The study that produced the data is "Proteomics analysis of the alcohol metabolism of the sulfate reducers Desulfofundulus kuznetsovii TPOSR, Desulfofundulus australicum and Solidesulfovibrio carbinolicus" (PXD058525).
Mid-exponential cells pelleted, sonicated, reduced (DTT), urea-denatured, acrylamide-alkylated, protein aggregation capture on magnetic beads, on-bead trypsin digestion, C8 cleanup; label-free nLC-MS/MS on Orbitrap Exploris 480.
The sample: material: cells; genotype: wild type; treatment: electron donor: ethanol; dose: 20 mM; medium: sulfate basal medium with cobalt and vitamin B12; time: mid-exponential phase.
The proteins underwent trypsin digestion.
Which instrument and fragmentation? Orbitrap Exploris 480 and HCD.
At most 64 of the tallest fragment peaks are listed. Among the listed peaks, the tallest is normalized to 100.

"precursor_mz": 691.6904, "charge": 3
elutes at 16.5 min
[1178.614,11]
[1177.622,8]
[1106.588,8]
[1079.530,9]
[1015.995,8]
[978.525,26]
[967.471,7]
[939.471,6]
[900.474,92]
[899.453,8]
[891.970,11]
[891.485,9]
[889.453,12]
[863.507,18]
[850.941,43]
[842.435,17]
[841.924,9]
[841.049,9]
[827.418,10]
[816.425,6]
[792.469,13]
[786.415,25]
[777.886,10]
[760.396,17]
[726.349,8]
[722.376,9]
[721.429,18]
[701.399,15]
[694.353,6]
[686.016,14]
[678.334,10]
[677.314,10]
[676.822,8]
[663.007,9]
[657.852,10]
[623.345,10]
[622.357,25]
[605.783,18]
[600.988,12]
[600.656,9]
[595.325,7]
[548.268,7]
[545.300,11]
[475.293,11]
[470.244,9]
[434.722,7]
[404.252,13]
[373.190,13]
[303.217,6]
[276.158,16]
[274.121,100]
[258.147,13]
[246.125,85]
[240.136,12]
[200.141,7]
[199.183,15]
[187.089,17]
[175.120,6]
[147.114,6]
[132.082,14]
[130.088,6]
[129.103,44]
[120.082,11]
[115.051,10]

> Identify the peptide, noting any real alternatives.
- SWVEKEHAQDAAVFAKEK: 0.99

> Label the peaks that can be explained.
120.082 (immonium F), 129.103 (y1-H2O), 130.088 (y1-NH3), 147.114 (y1), 200.141 (int(AK)), 246.125 (a2), 258.147 (y2-H2O), 274.121 (b2), 276.158 (y2), 373.190 (b3), 404.252 (y3), 475.293 (y4), 548.268 (b9^2), 600.656 (y16^3), 600.988 (y16^3 13C), 605.783 (b10^2), 622.357 (y5), 657.852 (y12^2), 676.822 (b12^2), 686.016 (prec-NH3^3), 721.429 (y6), 722.376 (y13^2), 726.349 (b13^2), 786.415 (y14^2), 792.469 (y7), 841.924 (y15-H2O^2), 842.435 (y15-NH3^2), 850.941 (y15^2), 863.507 (y8), 891.485 (y16-H2O^2), 891.970 (y16-NH3^2), 899.453 (b16^2), 900.474 (y16^2), 939.471 (a8), 967.471 (b8), 978.525 (y9), 1106.588 (y10), 1177.622 (y11)